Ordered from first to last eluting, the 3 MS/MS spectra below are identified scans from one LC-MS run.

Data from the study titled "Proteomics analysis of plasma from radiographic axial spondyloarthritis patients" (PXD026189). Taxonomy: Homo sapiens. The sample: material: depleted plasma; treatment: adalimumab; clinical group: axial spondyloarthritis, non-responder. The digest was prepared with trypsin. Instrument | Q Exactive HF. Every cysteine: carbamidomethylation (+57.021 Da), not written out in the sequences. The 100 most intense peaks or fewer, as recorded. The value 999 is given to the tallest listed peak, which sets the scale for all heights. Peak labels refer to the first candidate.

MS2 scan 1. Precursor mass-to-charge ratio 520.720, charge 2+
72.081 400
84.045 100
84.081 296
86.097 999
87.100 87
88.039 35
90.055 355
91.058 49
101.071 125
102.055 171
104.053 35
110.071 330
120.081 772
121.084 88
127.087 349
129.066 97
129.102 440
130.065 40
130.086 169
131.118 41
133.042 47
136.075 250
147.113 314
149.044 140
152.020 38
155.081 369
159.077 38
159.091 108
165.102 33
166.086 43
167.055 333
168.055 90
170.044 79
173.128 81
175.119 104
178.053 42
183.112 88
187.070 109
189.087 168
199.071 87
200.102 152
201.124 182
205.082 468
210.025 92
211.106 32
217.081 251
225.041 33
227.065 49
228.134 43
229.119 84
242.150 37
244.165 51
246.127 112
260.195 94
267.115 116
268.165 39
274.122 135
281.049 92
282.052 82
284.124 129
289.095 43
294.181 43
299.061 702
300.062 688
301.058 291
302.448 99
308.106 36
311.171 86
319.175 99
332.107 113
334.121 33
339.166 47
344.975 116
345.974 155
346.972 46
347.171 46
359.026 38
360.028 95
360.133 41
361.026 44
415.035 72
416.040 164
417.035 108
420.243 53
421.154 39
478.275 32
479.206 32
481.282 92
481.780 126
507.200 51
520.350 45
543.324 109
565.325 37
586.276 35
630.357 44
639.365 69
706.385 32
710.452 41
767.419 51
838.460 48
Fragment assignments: 90.055 [y1 +A] | 205.082 [y2 +D] | 334.121 [y3 +E] | 421.154 [y4 +S] | 129.066 [b2 +AG] | 200.102 [b3 +A] | 347.171 [b4 +F] | 507.200 [b5 +C] | 187.070 [y2-H2O] | 101.071 [a2] | 319.175 [a4] | 479.206 [a5] | 332.107 [int(SED)] | 84.045 [imm(E-H2O)] | 86.097 [imm(L/I)] | 88.039 [imm(D)] | 102.055 [imm(E)] | 120.081 [imm(F)] | 133.042 [imm(C(cam))] | 87.100 [imm(L/I) isotope] | 91.058 [y1 isotope] | 121.084 [imm(F) isotope]
ID: AGAFCLSEDA (prob. 0.90)
Monoisotopic mass: 1039.4281 Da
Explained intensity: 29%
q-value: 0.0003

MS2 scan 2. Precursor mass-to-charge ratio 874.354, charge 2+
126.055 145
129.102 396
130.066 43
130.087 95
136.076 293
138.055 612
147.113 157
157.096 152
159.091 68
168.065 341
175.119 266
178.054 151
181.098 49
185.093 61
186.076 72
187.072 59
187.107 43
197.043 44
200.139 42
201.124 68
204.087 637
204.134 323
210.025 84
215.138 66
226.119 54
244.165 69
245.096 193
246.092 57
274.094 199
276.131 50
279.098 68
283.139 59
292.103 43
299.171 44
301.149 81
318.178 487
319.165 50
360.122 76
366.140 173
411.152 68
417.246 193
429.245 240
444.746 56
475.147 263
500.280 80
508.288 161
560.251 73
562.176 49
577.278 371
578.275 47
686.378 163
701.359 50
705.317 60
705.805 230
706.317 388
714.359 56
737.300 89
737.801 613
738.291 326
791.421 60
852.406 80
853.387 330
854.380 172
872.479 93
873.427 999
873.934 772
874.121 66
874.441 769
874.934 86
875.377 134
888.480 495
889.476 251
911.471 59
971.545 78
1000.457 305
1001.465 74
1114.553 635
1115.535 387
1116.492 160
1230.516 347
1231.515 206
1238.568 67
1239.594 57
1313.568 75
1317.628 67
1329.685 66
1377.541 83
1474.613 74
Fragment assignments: 147.113 [y1 +K] | 204.134 [y2 +G] | 318.178 [y3 +N] | 417.246 [y4 +V] | 577.278 [y5 +C] | 706.317 [y6 +Q[Deamidated]] | 853.387 [y7 +F] | 1000.457 [y8 +F] | 1230.516 [y10 +DD] | 1377.541 [y11 +M[Oxidation]] | 1474.613 [y12 +P] | 737.801 [y12++] | 187.072 [b2 +AD] | 129.102 [y1-H2O] | 130.087 [y1-NH3] | 187.107 [y2-NH3] | 301.149 [y3-NH3] | 560.251 [y5-NH3] | 705.805 [y12-CH4SO++] | 360.122 [int(PM[Oxidation]D)] | 475.147 [int(PM[Oxidation]DD)] | 1001.465 [y8 isotope] | 1231.515 [y10 isotope]
ID: ADSPM[Oxidation]DDFFQ[Deamidated]CVNGK (prob. 0.99)
Monoisotopic mass: 1746.6865 Da
Explained intensity: 32%
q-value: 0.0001
Protein: Complement factor I (CFI, P05156)
Organism: Homo sapiens

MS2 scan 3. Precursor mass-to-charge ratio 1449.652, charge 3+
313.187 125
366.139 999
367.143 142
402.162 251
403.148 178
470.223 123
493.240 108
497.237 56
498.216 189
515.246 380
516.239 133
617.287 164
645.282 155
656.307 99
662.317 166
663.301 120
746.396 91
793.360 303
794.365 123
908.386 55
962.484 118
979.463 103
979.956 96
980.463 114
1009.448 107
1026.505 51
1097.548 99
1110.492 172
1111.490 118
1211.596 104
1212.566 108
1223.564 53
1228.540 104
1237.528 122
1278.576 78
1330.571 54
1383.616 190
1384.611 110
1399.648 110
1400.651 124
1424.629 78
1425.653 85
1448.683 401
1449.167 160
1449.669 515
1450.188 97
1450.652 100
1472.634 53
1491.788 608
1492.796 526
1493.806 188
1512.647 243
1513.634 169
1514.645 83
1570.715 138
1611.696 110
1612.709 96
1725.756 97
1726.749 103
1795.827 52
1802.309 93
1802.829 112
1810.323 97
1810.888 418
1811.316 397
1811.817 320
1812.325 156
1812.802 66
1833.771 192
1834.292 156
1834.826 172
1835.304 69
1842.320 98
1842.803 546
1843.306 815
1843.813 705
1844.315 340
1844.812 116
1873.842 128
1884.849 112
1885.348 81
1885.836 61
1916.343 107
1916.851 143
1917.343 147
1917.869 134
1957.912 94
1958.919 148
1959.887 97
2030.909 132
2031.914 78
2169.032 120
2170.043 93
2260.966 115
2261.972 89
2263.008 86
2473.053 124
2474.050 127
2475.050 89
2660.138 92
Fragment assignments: 493.240 [y5] | 656.307 [y6 +Y] | 793.360 [y7 +H] | 908.386 [y8 +D] | 1009.448 [y9 +T] | 1110.492 [y10 +T] | 1223.564 [y11 +L] | 1383.616 [y12 +C] | 1512.647 [y13 +E] | 1611.696 [y14 +V] | 1873.842 [y16 +FN[Deamidated]] | 1237.528 [y22++] | 2660.138 [y23 +W] | 1330.571 [y23++] | 1472.634 [y25++ +HM[Oxidation]] | 1842.803 [y32++] | 1916.343 [y33++ +F] | 402.162 [b4] | 515.246 [b5 +L] | 662.317 [b6 +F] | 497.237 [b5-H2O] | 498.216 [b5-NH3] | 645.282 [b6-NH3] | 2169.032 [b19-NH3] | 1228.540 [b22-NH3++] | 403.148 [int(DTEG)] | 794.365 [y7 isotope] | 1111.490 [y10 isotope] | 1384.611 [y12 isotope] | 1612.709 [y14 isotope] | 1843.306 [y32++ isotope] | 1843.813 [y32++ 2nd isotope] | 1844.315 [y32++ 3rd isotope] | 1916.851 [y33++ isotope] | 1917.343 [y33++ 2nd isotope] | 2170.043 [b19-NH3 isotope]
ID: DTANLFPQTSLTLHM[Oxidation]WPDTEGTFN[Deamidated]VECLTTDHYTGGMK as its M+1 isotope (prob. 0.90)
Monoisotopic mass: 4344.9290 Da
Explained intensity: 40%
Protein: Ceruloplasmin (CP, P00450)
Organism: Homo sapiens